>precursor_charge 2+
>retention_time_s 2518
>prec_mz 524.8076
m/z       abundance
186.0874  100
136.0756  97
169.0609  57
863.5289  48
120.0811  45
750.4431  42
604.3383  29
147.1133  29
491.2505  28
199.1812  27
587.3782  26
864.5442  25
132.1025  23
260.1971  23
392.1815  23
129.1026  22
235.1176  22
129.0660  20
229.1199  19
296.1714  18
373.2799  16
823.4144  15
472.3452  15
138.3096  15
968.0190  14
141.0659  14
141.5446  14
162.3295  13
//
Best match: GQLYDVLIK - confident, 99%
Modifications: none; Elemental formula: C49H81N11O14; Monoisotopic mass: 1047.5964 Da; Precursor error: +4.0 ppm; Matched intensity: 63%; Cleavages seen: 7 of 8; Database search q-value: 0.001; Source protein: Maltase-glucoamylase (MGAM, O43451); Taxon: Homo sapiens
Ion assignments: y1+ (147.1133) | y2+ (260.1971) | y3+ (373.2799) | y4+ (472.3452) | y5+ (587.3782) | y6+ (750.4431) | y7+ (863.5289) | b2+ (186.0874) | y1-H2O+ (129.1026) | b2-NH3+ (169.0609) | internal-LYD (392.1815) | internal-LYDV (491.2505) | imm Y (136.0756)

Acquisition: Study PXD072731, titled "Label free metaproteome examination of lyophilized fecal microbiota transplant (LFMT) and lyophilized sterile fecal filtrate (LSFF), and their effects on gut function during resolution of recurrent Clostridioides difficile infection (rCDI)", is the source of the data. The sample under study is from Homo sapiens. Products resuspended in water, centrifuged into soluble and insoluble fractions; SDS boiling, bead-beating, FASP trypsin/LysC digestion, C18 cleanup; label-free DDA on Vanquish Neo nanoLC with EASY-Spray C18 column and Orbitrap Exploris 480. The digest was prepared with trypsin. Which instrument and fragmentation? Orbitrap Exploris 480 and HCD.